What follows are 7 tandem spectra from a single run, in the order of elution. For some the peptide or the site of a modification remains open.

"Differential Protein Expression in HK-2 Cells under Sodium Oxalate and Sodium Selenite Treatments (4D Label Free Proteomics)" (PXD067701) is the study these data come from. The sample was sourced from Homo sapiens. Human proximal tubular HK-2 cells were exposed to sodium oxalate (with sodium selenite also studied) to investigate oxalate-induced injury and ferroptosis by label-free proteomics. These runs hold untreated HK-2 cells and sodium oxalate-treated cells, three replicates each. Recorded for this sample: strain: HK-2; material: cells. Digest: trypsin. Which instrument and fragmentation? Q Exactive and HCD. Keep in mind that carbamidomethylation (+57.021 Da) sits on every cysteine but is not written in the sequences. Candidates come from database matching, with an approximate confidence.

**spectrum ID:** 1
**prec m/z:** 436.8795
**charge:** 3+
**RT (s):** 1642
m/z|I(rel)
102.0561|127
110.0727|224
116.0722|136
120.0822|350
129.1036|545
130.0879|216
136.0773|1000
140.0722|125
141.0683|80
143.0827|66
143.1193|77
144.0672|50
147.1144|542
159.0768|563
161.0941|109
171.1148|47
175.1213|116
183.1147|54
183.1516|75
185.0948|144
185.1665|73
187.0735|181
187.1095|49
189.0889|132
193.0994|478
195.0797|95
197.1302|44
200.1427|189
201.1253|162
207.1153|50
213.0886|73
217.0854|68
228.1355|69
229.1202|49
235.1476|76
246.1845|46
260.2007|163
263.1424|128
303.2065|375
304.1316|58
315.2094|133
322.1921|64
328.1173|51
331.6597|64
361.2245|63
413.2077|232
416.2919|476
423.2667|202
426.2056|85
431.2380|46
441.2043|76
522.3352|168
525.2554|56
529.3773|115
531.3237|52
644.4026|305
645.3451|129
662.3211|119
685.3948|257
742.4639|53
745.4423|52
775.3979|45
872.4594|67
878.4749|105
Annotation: 147.11 (y(1)+); 525.26 (y(4)+); 662.32 (y(5)+); 331.66 (y(5)++); 775.40 (y(6)+); 872.46 (y(7)+); 129.10 (y(1)-H2O+); 130.09 (y(1)-NH3+); 193.10 (a(2)+); 110.07 (Imm-H); 120.08 (Imm-F); 136.08 (Imm-Y)
Putative peptide: GYDTPLHFACK
Probability correct: 0.80
Also possible: other 0.20
Observed mass: 1307.617 Da

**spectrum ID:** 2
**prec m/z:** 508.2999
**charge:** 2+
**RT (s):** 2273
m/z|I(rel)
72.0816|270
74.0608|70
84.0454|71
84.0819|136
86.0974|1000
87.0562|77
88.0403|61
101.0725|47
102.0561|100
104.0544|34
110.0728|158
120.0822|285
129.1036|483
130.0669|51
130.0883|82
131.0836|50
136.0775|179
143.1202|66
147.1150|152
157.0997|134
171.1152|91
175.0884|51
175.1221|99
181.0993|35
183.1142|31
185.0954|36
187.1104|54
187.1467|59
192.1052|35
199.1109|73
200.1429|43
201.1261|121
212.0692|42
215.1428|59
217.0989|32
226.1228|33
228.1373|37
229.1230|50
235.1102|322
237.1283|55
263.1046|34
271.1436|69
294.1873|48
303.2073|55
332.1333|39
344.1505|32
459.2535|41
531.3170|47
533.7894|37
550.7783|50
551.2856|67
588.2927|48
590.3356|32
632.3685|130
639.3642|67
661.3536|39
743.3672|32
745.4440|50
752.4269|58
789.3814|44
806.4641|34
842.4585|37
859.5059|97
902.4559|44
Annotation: 147.12 (y(1)+); 303.21 (y(3)+); 531.32 (y(5)+); 632.37 (y(6)+); 745.44 (y(7)+); 859.51 (y(8)+); 157.10 (b(2)+); 271.14 (b(3)+); 130.09 (y(1)-NH3+); 129.10 (a(2)+); 187.15 (int LT-CO); 200.14 (int NL-CO); 201.13 (int LD-CO); 215.14 (int LT); 228.14 (int NL); 229.12 (int LD); 72.08 (Imm-V); 74.06 (Imm-T); 84.08 (Imm-K-NH3); 86.10 (Imm-L/I); 87.06 (Imm-N); 88.04 (Imm-D)
Putative peptide: GVNLTLDGVK
Probability correct: 0.90
Modified residues: none
Observed mass: 1014.585 Da

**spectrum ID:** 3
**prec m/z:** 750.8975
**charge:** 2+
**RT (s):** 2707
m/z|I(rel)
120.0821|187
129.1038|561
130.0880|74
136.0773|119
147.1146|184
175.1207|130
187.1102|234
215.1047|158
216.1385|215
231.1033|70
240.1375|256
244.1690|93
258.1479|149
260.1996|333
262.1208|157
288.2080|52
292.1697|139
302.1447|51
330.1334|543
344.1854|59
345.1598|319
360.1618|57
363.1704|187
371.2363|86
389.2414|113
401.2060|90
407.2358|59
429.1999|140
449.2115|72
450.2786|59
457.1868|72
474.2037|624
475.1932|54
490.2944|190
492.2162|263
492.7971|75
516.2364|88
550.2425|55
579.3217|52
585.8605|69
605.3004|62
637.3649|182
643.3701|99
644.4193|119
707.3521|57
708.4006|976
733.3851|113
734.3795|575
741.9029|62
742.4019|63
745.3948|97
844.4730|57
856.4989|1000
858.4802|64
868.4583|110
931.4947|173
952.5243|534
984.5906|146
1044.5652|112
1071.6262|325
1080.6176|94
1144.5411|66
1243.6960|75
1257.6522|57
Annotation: 175.12 (y(1)+); 288.21 (y(2)+); 745.39 (y(6)+); 844.47 (y(7)+); 931.49 (y(8)+); 1044.57 (y(9)+); 741.90 (prec-H2O++); 742.40 (prec-H2O++ M+1)
Putative peptide: AAENALSVAEEQIR
Probability correct: 0.70
Also possible: other 0.30
Observed mass: 1499.780 Da

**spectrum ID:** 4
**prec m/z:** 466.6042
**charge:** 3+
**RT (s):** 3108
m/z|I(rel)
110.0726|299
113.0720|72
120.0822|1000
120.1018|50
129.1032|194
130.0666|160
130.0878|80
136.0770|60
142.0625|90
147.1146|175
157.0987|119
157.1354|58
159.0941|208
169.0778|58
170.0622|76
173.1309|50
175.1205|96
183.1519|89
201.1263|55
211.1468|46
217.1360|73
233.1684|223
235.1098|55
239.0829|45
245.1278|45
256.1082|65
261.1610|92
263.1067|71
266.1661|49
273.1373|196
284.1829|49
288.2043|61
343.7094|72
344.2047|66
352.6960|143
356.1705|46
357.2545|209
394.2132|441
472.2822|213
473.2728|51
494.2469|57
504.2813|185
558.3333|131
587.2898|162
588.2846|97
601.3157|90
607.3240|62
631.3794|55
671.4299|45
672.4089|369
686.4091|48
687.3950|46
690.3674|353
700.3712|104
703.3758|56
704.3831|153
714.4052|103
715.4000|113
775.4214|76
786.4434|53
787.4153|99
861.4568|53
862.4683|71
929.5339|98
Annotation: 147.11 (y(1)+); 357.25 (y(3)+); 472.28 (y(4)+); 672.41 (y(6)+); 929.53 (y(9)+); 129.10 (y(1)-H2O+); 130.09 (y(1)-NH3+); 284.18 (y(5)-H2O++); 157.14 (a(2)+); 110.07 (Imm-H); 120.08 (Imm-F)
Putative peptide: IAFHSAVSLDPIK
Probability correct: 0.90
Modified residues: none
Observed mass: 1396.791 Da

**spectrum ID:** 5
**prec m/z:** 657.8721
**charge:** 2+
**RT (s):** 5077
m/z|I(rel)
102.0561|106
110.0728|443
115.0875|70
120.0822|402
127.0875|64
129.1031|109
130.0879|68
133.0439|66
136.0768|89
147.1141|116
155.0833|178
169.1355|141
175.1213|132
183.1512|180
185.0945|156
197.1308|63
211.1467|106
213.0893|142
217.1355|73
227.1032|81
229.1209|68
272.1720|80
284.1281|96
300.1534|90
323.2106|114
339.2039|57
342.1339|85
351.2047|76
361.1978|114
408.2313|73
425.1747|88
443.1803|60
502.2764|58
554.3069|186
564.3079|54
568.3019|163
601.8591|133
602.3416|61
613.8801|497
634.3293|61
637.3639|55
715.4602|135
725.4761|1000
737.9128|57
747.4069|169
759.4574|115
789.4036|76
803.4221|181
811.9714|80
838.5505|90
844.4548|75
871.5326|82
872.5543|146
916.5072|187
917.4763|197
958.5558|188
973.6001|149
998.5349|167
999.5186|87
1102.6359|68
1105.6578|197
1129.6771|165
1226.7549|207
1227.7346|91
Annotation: 147.11 (y(1)+); 759.46 (y(7)+); 872.55 (y(8)+); 973.60 (y(9)+); 1102.64 (y(10)+); 213.09 (b(2)+); 342.13 (b(3)+); 443.18 (b(4)+); 129.10 (y(1)-H2O+); 130.09 (y(1)-NH3+); 425.17 (b(4)-H2O+); 185.09 (a(2)+); 102.06 (Imm-E)
Putative peptide: DPETLESLGLIK
Probability correct: 0.80
Also possible: other 0.20
Observed mass: 1313.730 Da

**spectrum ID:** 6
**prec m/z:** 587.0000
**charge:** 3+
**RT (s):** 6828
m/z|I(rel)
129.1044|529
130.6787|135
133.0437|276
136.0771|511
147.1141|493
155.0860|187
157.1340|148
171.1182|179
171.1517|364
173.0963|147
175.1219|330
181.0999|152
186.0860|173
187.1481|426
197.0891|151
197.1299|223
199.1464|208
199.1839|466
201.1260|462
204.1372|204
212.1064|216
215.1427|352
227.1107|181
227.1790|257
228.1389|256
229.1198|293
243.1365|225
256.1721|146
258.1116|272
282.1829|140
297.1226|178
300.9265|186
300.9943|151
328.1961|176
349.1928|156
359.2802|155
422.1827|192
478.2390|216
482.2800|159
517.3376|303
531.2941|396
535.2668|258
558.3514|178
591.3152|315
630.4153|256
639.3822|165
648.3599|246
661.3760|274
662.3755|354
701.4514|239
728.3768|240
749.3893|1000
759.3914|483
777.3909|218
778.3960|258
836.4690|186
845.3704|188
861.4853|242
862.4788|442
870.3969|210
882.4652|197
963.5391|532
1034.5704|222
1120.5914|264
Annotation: 147.11 (y(1)+); 204.14 (y(2)+); 517.34 (y(5)+); 630.42 (y(6)+); 701.45 (y(7)+); 861.49 (y(8)+); 1120.59 (y(11)+); 199.15 (b(2)+); 256.17 (b(3)+); 639.38 (b(7)+); 129.10 (y(1)-H2O+); 171.15 (a(2)+); 133.04 (Imm-C(cam))
Putative peptide: VVGVGQVGMACAISILGK
Probability correct: 0.90
Modified residues: only the fixed ones
Observed mass: 1757.978 Da

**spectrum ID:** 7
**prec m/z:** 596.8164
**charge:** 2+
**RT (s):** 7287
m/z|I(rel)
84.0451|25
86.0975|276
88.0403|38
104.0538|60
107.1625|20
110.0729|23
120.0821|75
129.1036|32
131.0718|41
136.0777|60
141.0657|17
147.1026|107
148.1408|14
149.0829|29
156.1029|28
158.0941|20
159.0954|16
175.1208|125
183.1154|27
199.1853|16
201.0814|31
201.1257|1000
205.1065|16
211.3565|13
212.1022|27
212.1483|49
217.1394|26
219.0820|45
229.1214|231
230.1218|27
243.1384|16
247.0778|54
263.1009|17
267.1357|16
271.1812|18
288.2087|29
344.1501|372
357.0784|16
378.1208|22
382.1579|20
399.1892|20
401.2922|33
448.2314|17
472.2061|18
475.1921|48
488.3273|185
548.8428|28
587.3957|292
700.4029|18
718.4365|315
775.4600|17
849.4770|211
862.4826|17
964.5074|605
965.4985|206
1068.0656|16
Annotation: 175.12 (y(1)+); 288.21 (y(2)+); 401.29 (y(3)+); 488.33 (y(4)+); 587.40 (y(5)+); 718.44 (y(6)+); 849.48 (y(7)+); 964.51 (y(8)+); 229.12 (b(2)+); 344.15 (b(3)+); 475.19 (b(4)+); 158.09 (y(1)-NH3+); 271.18 (y(2)-NH3+); 88.04 (a(1)+); 201.13 (a(2)+); 219.08 (int DM-CO); 247.08 (int DM); 378.12 (int DMM); 86.10 (Imm-L/I); 104.05 (Imm-M)
Putative peptide: DIDMMVSLLR
Probability correct: 0.99
Modified residues: none
Observed mass: 1191.618 Da